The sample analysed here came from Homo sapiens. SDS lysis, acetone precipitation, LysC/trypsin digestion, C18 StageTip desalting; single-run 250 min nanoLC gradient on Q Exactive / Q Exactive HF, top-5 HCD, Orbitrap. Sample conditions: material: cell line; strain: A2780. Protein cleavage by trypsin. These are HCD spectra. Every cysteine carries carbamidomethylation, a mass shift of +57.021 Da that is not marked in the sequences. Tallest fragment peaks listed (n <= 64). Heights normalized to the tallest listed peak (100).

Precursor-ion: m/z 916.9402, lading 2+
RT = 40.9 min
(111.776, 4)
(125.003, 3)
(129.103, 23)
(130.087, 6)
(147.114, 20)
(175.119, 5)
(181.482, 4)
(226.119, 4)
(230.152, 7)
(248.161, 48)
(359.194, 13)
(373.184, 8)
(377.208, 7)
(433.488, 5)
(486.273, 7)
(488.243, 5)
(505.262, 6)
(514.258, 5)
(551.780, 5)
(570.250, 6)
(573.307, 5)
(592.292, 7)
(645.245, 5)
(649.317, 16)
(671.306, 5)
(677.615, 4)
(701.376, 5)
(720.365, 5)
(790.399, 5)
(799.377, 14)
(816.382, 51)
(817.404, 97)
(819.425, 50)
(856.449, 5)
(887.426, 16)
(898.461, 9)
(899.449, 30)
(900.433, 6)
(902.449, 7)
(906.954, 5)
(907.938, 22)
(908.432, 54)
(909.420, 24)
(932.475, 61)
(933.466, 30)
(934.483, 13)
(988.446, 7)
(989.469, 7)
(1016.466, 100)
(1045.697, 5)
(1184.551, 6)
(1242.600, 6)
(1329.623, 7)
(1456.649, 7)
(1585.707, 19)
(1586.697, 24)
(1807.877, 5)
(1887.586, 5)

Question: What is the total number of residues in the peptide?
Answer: Length: 17 residues.

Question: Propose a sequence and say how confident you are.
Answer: RSELSQDAEPAGSQETK, 99%

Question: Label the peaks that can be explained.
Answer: 129.103 = y1-H2O, 130.087 = y1-NH3, 147.114 = y1, 226.119 = internal PAG, 230.152 = y2-H2O, 248.161 = y2, 359.194 = y3-H2O, 373.184 = b3, 377.208 = y3, 486.273 = b4, 488.243 = y4-NH3, 505.262 = y4, 570.250 = internal PAGSQE, 573.307 = b5, 592.292 = y5, 649.317 = y6, 720.365 = y7, 816.382 = b7, 817.404 = y8, 887.426 = b8, 907.938 = p-H2O++, 908.432 = p-NH3++, 1016.466 = b9, 1184.551 = b11, 1456.649 = b14, 1585.707 = b15, 1586.697 = b15 iso1

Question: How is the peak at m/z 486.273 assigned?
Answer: Ion b4 is the peak at m/z 486.273: the first 4 residues (RSEL), charge 1+.

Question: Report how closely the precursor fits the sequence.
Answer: Calculated m/z: 916.9347; error: +6.0 ppm.